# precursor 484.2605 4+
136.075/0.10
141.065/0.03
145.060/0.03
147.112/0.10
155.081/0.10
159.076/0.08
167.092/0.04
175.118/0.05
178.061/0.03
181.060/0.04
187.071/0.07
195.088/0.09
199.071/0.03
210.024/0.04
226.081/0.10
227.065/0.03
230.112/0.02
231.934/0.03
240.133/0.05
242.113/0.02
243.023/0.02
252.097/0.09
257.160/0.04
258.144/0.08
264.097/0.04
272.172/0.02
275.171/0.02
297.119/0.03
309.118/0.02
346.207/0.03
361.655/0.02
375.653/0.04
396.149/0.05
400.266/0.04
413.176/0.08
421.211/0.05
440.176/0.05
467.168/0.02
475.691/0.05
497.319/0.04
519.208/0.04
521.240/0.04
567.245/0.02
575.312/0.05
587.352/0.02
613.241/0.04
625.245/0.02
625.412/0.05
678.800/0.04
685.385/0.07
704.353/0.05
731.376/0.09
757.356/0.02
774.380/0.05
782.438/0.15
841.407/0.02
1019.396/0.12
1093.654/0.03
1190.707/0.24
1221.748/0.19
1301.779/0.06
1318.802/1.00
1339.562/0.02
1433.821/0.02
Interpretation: ENAGEDPGLARQAPKPRK
Confidence: very likely, 90%
PTMs: none
Elemental formula: C81H136N28O27
Monoisotopic mass: 1933.0130 Da
Mass error: -0.0 ppm
Cleavages seen: 6 of 17
Taxon: Homo sapiens
Measured neutral mass: 1933.013 Da
Order taken from the database: E1-E5, G8-A13, P14-K15, P16-R17
Annotation:
136.075/0.10 <none>
141.065/0.03 <none>
145.060/0.03 <none>
147.112/0.10 <y(1)>
155.081/0.10 <none>
159.076/0.08 <none>
167.092/0.04 <none>
175.118/0.05 <none>
178.061/0.03 <none>
181.060/0.04 <none>
187.071/0.07 <none>
195.088/0.09 <none>
199.071/0.03 <none>
210.024/0.04 <none>
226.081/0.10 <b(2)-H2O>
227.065/0.03 <b(2)-NH3>
230.112/0.02 <none>
231.934/0.03 <none>
240.133/0.05 <none>
242.113/0.02 <none>
243.023/0.02 <none>
252.097/0.09 <none>
257.160/0.04 <none>
258.144/0.08 <none>
264.097/0.04 <none>
272.172/0.02 <none>
275.171/0.02 <none>
297.119/0.03 <b(3)-H2O>
309.118/0.02 <none>
346.207/0.03 <none>
361.655/0.02 <none>
375.653/0.04 <none>
396.149/0.05 <none>
400.266/0.04 <y(3)>
413.176/0.08 <none>
421.211/0.05 <none>
440.176/0.05 <none>
467.168/0.02 <none>
475.691/0.05 <none>
497.319/0.04 <none>
519.208/0.04 <none>
521.240/0.04 <none>
567.245/0.02 <none>
575.312/0.05 <none>
587.352/0.02 <none>
613.241/0.04 <none>
625.245/0.02 <none>
625.412/0.05 <y(5)>
678.800/0.04 <none>
685.385/0.07 <none>
704.353/0.05 <none>
731.376/0.09 <none>
757.356/0.02 <none>
774.380/0.05 <none>
782.438/0.15 <none>
841.407/0.02 <none>
1019.396/0.12 <none>
1093.654/0.03 <none>
1190.707/0.24 <none>
1221.748/0.19 <y(11)>
1301.779/0.06 <y(12)-NH3>
1318.802/1.00 <y(12)>
1339.562/0.02 <none>
1433.821/0.02 <y(13)>

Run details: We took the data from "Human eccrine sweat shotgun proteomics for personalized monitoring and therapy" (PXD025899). Taxonomy: Homo sapiens. Experimental condition: material: eccrine sweat; clinical group: healthy. The digest was prepared with trypsin. Acquired on Q Exactive Plus. The peak lists were processed by MaxQuant, which moves fragments of known charge to their 1+ m/z.